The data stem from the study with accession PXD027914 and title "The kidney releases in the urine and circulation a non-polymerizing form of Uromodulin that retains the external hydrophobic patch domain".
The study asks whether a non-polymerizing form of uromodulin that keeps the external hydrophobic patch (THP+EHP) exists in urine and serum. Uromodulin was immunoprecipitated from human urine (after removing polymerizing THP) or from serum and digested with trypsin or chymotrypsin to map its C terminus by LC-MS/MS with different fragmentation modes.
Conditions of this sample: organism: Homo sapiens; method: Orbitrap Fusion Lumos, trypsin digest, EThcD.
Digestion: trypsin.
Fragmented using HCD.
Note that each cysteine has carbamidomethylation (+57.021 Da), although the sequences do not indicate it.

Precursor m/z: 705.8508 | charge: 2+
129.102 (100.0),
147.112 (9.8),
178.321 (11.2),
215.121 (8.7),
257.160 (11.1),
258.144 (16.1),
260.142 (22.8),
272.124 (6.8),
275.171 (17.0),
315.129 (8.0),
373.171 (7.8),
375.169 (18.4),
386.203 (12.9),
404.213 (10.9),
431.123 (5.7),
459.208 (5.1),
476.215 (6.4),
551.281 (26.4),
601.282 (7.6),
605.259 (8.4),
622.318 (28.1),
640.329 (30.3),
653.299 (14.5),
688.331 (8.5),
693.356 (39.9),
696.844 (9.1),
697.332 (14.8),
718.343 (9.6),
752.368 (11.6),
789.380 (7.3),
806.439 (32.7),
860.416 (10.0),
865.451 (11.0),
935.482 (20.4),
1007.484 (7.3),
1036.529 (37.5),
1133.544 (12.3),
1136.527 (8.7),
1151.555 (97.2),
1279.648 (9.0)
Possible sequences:
  MKDTELAAFEQK: 0.99
Calculated monoisotopic mass: 1409.6861 Da
Error: +0.7 ppm
Explained intensity: 86%
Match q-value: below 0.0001
Order taken from the database: none
Assigned peaks:
129.102 (100.0) <y1-H2O>,
147.112 (9.8) <y1>,
178.321 (11.2) <?>,
215.121 (8.7) <?>,
257.160 (11.1) <y2-H2O>,
258.144 (16.1) <y2-NH3>,
260.142 (22.8) <b2>,
272.124 (6.8) <?>,
275.171 (17.0) <y2>,
315.129 (8.0) <?>,
373.171 (7.8) <?>,
375.169 (18.4) <b3>,
386.203 (12.9) <y3-H2O>,
404.213 (10.9) <y3>,
431.123 (5.7) <?>,
459.208 (5.1) <DTEL internal>,
476.215 (6.4) <b4>,
551.281 (26.4) <y4>,
601.282 (7.6) <?>,
605.259 (8.4) <b5>,
622.318 (28.1) <y5>,
640.329 (30.3) <y11²⁺>,
653.299 (14.5) <?>,
688.331 (8.5) <?>,
693.356 (39.9) <y6>,
696.844 (9.1) <p-H2O²⁺>,
697.332 (14.8) <p-NH3²⁺>,
718.343 (9.6) <b6>,
752.368 (11.6) <?>,
789.380 (7.3) <b7>,
806.439 (32.7) <y7>,
860.416 (10.0) <b8>,
865.451 (11.0) <?>,
935.482 (20.4) <y8>,
1007.484 (7.3) <b9>,
1036.529 (37.5) <y9>,
1133.544 (12.3) <y10-H2O>,
1136.527 (8.7) <b10>,
1151.555 (97.2) <y10>,
1279.648 (9.0) <y11>